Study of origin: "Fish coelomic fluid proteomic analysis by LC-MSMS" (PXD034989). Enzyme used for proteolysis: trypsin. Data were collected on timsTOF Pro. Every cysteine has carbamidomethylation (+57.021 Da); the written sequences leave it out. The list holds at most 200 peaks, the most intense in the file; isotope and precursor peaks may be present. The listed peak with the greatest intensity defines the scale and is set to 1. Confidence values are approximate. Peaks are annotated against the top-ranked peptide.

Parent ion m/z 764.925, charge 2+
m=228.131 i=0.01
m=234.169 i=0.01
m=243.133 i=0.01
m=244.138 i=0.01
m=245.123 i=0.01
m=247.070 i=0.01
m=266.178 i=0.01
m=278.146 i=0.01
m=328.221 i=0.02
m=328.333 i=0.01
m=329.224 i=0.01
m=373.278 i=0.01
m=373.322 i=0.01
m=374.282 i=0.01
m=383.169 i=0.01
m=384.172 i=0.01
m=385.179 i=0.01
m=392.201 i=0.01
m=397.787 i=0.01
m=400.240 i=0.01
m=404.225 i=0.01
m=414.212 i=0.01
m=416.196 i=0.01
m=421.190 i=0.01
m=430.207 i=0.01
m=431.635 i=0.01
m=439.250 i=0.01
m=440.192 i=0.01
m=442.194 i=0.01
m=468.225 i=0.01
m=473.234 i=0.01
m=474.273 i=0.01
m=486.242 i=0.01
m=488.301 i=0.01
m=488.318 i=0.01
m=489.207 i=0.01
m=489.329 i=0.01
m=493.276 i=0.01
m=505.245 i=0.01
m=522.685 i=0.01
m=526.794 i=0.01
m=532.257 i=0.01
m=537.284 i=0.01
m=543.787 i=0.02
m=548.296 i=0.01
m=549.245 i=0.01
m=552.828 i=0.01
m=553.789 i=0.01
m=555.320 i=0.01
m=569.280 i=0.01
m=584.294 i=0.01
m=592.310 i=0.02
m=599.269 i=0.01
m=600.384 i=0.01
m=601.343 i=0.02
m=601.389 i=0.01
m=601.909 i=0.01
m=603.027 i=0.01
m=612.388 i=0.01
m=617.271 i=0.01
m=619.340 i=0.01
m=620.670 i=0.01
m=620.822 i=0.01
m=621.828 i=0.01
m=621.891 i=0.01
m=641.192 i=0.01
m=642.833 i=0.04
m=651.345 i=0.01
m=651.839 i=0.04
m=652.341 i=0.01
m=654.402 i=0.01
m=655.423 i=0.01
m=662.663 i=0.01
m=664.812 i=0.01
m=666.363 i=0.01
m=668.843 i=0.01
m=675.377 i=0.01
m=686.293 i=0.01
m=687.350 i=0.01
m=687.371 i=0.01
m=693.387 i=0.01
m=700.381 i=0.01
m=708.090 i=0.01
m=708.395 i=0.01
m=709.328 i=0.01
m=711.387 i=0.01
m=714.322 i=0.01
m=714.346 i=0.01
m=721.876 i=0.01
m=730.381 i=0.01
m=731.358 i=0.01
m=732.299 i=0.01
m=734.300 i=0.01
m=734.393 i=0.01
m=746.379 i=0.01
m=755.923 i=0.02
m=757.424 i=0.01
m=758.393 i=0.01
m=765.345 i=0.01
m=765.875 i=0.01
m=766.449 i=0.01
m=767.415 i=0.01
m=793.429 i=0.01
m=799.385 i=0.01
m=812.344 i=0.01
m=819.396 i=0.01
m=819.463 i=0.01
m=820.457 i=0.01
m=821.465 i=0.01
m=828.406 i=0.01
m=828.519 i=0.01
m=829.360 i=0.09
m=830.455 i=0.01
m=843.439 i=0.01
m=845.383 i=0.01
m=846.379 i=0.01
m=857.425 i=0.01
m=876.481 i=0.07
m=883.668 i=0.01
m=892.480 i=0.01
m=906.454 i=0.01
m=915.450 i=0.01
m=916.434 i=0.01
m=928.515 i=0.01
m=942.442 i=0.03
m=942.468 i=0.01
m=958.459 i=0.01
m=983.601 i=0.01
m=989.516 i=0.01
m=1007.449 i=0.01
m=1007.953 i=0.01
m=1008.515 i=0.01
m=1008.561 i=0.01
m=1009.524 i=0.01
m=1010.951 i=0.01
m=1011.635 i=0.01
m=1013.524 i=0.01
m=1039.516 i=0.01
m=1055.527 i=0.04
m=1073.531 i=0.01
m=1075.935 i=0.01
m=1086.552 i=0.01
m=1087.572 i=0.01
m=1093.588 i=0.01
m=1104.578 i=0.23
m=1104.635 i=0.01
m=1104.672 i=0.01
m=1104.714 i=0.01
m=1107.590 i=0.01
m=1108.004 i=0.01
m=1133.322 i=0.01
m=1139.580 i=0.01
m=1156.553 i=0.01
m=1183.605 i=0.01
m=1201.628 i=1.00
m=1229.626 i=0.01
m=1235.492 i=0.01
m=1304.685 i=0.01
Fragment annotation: y3 +LLK 373.28, y4 +D 488.30, y5 +M 619.34, y7 +TV 819.46, y8 +G 876.48, y10 +PM 1104.58, y11 +P 1201.63, y12(2+) +T 651.84, b3 +LLT 328.22, b11 1156.55, y9-H2O 989.52, y10-H2O 1086.55, y10-H2O(2+) 543.79, y11-H2O 1183.61, y11-H2O(2+) 592.31, y12-H2O(2+) 642.83, b8-H2O 793.43, b9-H2O 892.48, parent-H2O(2+) 755.92, int PMGTVM 617.27, b3 13C 329.22, y12(2+) 13C 652.34
Best hit: LLTPPMGTVMDLLK - 90%
Mods: none
Monoisotopic mass: 1527.8405 Da
Intensity explained: 61%
Bonds covered: 8 of 13
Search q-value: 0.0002
Source protein: Transforming growth factor-beta-induced protein ig-h3 (LOC109109575, A0A8C1GPF3)